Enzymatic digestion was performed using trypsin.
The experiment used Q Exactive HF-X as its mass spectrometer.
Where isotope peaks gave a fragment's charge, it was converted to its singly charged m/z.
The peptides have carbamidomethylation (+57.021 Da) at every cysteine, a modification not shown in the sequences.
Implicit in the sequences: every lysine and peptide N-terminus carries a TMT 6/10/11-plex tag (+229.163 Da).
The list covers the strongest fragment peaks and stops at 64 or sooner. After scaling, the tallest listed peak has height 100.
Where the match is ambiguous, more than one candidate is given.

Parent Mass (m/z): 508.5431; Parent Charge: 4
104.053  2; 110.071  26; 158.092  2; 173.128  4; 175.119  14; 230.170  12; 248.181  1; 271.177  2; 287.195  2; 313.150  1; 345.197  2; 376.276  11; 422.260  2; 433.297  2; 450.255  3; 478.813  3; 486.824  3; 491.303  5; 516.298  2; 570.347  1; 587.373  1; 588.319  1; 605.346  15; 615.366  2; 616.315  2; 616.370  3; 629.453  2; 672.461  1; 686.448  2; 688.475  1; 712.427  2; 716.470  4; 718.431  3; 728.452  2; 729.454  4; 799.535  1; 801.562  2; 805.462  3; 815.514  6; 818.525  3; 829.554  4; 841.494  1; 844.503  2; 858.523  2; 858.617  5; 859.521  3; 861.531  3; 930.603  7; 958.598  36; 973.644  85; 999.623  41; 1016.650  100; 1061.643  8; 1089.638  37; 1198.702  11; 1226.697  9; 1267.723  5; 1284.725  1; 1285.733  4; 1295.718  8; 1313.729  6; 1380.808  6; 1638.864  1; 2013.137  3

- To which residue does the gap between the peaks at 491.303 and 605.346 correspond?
  The gap comes to 114.043. The residue that fits is asparagine (N), residue mass 114.043.

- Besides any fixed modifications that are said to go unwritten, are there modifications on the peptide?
  No.

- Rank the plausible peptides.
  KEIEMHSINDK
How sure: 0.99

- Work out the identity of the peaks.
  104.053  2 imm. M; 110.071  26 imm. H; 158.092  2 ?; 173.128  4 ?; 175.119  14 ?; 230.170  12 cleaved tag; 248.181  1 ?; 271.177  2 ?; 287.195  2 ?; 313.150  1 ?; 345.197  2 ?; 376.276  11 y1; 422.260  2 ?; 433.297  2 ?; 450.255  3 ?; 478.813  3 ?; 486.824  3 ?; 491.303  5 y2; 516.298  2 ?; 570.347  1 ?; 587.373  1 ?; 588.319  1 y3-NH3; 605.346  15 y3; 615.366  2 ?; 616.315  2 ?; 616.370  3 ?; 629.453  2 ?; 672.461  1 ?; 686.448  2 ?; 688.475  1 a2; 712.427  2 ?; 716.470  4 b2; 718.431  3 y4; 728.452  2 ?; 729.454  4 ?; 799.535  1 ?; 801.562  2 a3; 805.462  3 y5; 815.514  6 ?; 818.525  3 ?; 829.554  4 b3; 841.494  1 ?; 844.503  2 ?; 858.523  2 ?; 858.617  5 ?; 859.521  3 ?; 861.531  3 ?; 930.603  7 a4; 958.598  36 b4; 973.644  85 ?; 999.623  41 ?; 1016.650  100 ?; 1061.643  8 a5; 1089.638  37 b5; 1198.702  11 a6; 1226.697  9 b6; 1267.723  5 ?; 1284.725  1 ?; 1285.733  4 a7; 1295.718  8 b7-H2O; 1313.729  6 b7; 1380.808  6 ?; 1638.864  1 b10-NH3; 2013.137  3 ?

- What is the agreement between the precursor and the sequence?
  Compared with the calculated m/z (508.5433), the error amounts to -0.3 ppm.

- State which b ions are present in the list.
  b2, b3, b4, b5, b6 and b7.

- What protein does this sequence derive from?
  3-ketodihydrosphingosine reductase (KDSR, Q06136), residues 74 to 84.